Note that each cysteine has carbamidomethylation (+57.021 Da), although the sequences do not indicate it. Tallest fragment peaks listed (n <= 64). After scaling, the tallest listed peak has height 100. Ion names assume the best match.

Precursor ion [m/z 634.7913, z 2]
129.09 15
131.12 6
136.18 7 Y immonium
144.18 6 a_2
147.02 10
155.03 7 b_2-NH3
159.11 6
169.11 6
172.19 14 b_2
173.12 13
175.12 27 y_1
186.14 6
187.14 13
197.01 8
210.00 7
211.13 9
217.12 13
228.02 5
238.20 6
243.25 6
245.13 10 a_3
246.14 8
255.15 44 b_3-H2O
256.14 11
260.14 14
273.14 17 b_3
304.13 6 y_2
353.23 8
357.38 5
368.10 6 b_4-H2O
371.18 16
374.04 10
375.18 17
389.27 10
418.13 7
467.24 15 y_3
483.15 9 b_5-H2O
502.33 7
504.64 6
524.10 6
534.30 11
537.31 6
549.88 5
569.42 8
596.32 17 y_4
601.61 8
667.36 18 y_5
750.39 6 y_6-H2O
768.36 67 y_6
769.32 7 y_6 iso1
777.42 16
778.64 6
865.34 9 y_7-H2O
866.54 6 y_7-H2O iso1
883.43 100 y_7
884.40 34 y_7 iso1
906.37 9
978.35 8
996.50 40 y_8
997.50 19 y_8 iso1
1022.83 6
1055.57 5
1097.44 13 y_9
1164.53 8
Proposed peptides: {"NGTIDTAEYER": "99%"}
Mods: none | Error: -0.0 ppm | Bonds covered: 9 of 10 | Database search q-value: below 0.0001 | Source protein: 5-methyltetrahydropteroyltriglutamate--homocysteine methyltransferase (metE, A0R6Q9) | Protein positions: 466-476 | Order not shown by the fragments: N1-G2

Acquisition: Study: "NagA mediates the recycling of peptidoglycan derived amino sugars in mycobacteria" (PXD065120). The sample under study is from Mycolicibacterium smegmatis. Whole-cell proteomics of Mycobacterium smegmatis wild type and a nagA deletion mutant grown in 7H9 medium to mid-exponential phase. The study asks how loss of the GlcNAc-6-P deacetylase NagA changes cell wall related protein abundance. The sample: material: whole cells; medium: Middlebrook 7H9; time: mid-exponential phase (OD600 0.8); genotype: nagA deletion mutant. Peptides were produced with trypsin as the protease. The spectra were recorded on Orbitrap Fusion. Fragment m/z values are accurate only to about 0.5.